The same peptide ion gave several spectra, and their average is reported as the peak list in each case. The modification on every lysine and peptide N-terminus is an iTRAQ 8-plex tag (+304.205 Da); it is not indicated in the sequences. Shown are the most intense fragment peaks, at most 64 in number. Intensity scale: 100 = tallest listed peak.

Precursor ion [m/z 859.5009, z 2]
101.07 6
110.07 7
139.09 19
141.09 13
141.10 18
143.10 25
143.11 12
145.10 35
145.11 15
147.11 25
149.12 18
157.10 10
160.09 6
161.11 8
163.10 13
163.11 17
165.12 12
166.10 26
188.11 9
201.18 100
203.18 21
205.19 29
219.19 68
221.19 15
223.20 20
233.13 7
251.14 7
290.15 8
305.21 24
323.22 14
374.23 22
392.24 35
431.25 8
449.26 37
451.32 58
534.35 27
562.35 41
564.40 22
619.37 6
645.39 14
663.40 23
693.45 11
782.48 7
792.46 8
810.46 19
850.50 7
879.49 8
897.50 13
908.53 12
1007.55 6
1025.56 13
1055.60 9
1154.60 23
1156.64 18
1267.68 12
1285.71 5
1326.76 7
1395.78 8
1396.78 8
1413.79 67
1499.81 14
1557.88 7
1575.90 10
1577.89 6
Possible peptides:
1. SGITFSQELK, confident
Chemical formula: C63[13C]14H128N18[15N]2O23
Calculated mass: 1716.9872 Da
Backbone bonds with an ion: 9 of 9
Species: Escherichia coli
Peak labels:
101.07 6 imm Q
110.07 7 none
139.09 19 none
141.09 13 none
141.10 18 none
143.10 25 none
143.11 12 none
145.10 35 none
145.11 15 none
147.11 25 none
149.12 18 none
157.10 10 none
160.09 6 none
161.11 8 none
163.10 13 none
163.11 17 none
165.12 12 none
166.10 26 none
188.11 9 none
201.18 100 none
203.18 21 none
205.19 29 none
219.19 68 none
221.19 15 none
223.20 20 none
233.13 7 none
251.14 7 none
290.15 8 none
305.21 24 whole tag
323.22 14 none
374.23 22 none
392.24 35 b1
431.25 8 b2-H2O
449.26 37 b2
451.32 58 y1
534.35 27 a3
562.35 41 b3
564.40 22 y2
619.37 6 none
645.39 14 b4-H2O
663.40 23 b4
693.45 11 y3
782.48 7 a5
792.46 8 b5-H2O
810.46 19 b5
850.50 7 prec-H2O^2+
879.49 8 b6-H2O
897.50 13 b6
908.53 12 y5
1007.55 6 b7-H2O
1025.56 13 b7
1055.60 9 y6
1154.60 23 b8
1156.64 18 y7
1267.68 12 b9
1285.71 5 none
1326.76 7 y9
1395.78 8 none
1396.78 8 none
1413.79 67 none
1499.81 14 none
1557.88 7 none
1575.90 10 none
1577.89 6 none

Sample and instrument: Sample origin: Escherichia coli. Fragmentation = HCD.